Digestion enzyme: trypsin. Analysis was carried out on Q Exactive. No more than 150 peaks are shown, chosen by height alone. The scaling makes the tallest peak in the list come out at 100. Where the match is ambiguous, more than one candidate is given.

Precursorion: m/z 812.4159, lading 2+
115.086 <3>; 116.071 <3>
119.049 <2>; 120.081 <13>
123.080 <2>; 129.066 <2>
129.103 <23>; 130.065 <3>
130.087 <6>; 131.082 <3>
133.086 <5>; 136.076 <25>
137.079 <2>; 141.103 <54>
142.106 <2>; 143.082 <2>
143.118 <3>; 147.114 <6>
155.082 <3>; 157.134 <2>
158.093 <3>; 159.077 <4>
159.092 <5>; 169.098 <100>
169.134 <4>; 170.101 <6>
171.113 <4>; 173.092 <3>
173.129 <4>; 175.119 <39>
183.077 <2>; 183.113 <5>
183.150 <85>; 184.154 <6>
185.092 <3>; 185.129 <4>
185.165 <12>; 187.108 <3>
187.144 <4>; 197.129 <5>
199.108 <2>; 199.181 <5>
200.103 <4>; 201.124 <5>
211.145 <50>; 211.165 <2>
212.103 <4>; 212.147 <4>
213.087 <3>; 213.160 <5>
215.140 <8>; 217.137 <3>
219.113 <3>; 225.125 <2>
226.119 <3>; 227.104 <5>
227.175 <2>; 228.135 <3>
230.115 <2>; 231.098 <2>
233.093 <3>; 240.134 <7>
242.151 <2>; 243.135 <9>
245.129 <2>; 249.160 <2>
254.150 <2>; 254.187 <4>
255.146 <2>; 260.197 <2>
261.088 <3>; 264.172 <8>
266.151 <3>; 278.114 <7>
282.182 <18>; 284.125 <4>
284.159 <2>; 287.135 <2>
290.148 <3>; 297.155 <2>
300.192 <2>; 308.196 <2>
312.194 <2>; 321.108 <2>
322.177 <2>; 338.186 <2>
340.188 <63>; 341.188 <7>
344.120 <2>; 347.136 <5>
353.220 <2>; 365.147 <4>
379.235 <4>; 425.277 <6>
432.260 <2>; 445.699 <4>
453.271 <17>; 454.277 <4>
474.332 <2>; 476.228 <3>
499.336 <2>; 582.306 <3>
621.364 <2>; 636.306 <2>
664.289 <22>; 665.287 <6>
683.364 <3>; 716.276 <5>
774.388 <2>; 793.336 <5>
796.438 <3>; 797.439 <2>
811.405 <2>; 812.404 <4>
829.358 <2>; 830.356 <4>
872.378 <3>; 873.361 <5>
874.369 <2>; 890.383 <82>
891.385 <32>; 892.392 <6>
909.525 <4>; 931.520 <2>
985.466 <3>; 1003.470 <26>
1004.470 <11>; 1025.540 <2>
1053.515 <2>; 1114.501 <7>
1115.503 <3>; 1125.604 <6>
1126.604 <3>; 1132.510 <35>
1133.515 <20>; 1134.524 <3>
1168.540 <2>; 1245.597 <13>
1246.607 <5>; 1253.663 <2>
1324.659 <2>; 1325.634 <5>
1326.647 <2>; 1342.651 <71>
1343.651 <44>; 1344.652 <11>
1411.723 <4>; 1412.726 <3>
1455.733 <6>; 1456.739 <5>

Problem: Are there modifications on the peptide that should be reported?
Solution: No reportable modification.

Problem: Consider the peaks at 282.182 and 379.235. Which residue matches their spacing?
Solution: That is a gap of 97.053, so it matches proline (P) (residue mass 97.053).

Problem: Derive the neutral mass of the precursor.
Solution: 1622.817 Da, which is the difference m/z − 1.00728 multiplied by 2.

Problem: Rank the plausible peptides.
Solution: {"APIPIELPEGMWDR": 0.99}

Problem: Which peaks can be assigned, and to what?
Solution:
- 175.119: y1
- 290.148: y2
- 476.228: y3
- 664.289: y5
- 793.336: y6
- 890.383: y7
- 445.699: y7^2
- 1003.470: y8
- 1132.510: y9
- 1245.597: y10
- 1342.651: y11
- 1455.733: y12
- 169.098: b2
- 282.182: b3
- 379.235: b4
- 621.364: b6
- 158.093: y1-17
- 872.378: y7-18
- 873.361: y7-17
- 985.466: y8-18
- 1114.501: y9-18
- 1325.634: y11-17
- 264.172: b3-18
- 141.103: a2
- 254.187: a3
- 183.150: PI-28 internal
- 199.108: PE-28 internal
- 211.145: PI internal
- 215.140: IE-28 internal
- 225.125: IE-18 internal
- 227.104: PE internal
- 243.135: IE internal
- 284.125: PEG internal
- 308.196: PIP internal
- 322.177: PIE-18 internal
- 340.188: PIE internal
- 453.271: IPIE internal
- 716.276: PEGMWD internal
- 159.092: immonium W
- 142.106: a2 M+1
- 170.101: b2 M+1
- 184.154: PI-28 internal M+1
- 212.147: PI internal M+1
- 341.188: PIE internal M+1
- 454.277: IPIE internal M+1
- 665.287: y5 M+1
- 874.369: y7-17 M+1
- 891.385: y7 M+1
- 892.392: y7 M+2
- 1004.470: y8 M+1
- 1115.503: y9-18 M+1
- 1133.515: y9 M+1
- 1134.524: y9 M+2
- 1246.607: y10 M+1
- 1326.647: y11-17 M+1
- 1343.651: y11 M+1
- 1344.652: y11 M+2
- 1456.739: y12 M+1

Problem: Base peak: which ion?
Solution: That peak, m/z 169.098, is b2: the first 2 residues (AP), charge 1+.